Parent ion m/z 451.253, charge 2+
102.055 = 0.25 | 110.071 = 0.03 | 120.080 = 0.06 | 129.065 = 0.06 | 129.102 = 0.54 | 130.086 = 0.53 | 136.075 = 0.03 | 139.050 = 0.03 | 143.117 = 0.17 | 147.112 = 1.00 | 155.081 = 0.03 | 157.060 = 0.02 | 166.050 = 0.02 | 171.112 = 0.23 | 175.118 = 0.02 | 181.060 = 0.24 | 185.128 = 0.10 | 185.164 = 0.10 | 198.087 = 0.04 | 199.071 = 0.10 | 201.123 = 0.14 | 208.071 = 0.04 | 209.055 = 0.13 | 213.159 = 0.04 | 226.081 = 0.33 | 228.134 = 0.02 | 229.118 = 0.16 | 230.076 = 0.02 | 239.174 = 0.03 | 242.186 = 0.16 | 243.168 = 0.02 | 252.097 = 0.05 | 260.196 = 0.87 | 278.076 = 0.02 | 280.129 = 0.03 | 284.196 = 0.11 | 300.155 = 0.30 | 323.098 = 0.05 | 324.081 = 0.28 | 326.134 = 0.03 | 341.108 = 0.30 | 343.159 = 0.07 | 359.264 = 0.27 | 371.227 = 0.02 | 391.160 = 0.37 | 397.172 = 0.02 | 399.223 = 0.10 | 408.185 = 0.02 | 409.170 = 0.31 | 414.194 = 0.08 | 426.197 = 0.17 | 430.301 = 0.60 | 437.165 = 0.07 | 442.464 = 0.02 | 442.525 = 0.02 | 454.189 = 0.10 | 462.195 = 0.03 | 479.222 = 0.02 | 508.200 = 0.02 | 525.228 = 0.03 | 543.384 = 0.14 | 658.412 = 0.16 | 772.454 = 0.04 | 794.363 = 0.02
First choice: ENDLAVLK
Posterior probability: 0.99
Also possible: none found
Modified residues: none
Elemental formula: C39H68N10O14
Share of listed intensity explained: 74%
Bond coverage: 7 of 7
Order taken from the database: none
Assignments:
a1 102.055
y1-H2O 129.102
y1-NH3 130.086
internal AV-CO 143.117
y1 147.112
internal AV 171.112
internal LA 185.128
internal VL-CO 185.164
internal DL-CO 201.123
internal VL 213.159
b2-H2O 226.081
internal DL 229.118
internal ND 230.076
y2-H2O 242.186
y2-NH3 243.168
y2 260.196
internal LAV 284.196
internal DLA 300.155
b3-H2O 341.108
internal NDL 343.159
y3 359.264
internal DLAV 399.223
internal NDLA 414.194
y4 430.301
b4-H2O 454.189
b5-H2O 525.228
y5 543.384
y6 658.412
y7 772.454

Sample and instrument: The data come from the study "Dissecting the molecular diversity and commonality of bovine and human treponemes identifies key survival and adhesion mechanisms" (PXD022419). Conditions of this sample: material: cell pellet. Proteins were subjected to digestion with trypsin. The instrument used was Q Exactive.